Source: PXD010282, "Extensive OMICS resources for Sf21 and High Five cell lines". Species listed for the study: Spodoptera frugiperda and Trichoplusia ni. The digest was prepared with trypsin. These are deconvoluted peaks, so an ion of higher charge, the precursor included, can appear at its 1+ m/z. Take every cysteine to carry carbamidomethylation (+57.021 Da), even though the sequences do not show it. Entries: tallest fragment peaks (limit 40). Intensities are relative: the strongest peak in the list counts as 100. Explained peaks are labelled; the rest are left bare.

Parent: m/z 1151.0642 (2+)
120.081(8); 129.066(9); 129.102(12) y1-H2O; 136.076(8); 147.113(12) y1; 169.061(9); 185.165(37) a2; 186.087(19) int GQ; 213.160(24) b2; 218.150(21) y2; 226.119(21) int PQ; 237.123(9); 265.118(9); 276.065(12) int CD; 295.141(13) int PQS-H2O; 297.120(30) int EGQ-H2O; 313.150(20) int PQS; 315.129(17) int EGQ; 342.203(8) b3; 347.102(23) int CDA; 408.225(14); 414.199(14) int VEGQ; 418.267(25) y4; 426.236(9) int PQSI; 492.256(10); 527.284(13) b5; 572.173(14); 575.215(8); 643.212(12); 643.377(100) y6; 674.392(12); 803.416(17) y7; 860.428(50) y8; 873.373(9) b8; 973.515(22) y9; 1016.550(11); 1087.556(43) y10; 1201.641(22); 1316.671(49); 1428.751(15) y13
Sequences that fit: {"LVEGQCDAIDINLGCPQSIAK": 0.99}
Formula: C96H161N27O34S2; Theoretical neutral mass: 2300.1141 Da; Precursor mass error: -0.1 ppm; Cleavages seen: 12 of 20; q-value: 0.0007; Observed mass: 2300.114 Da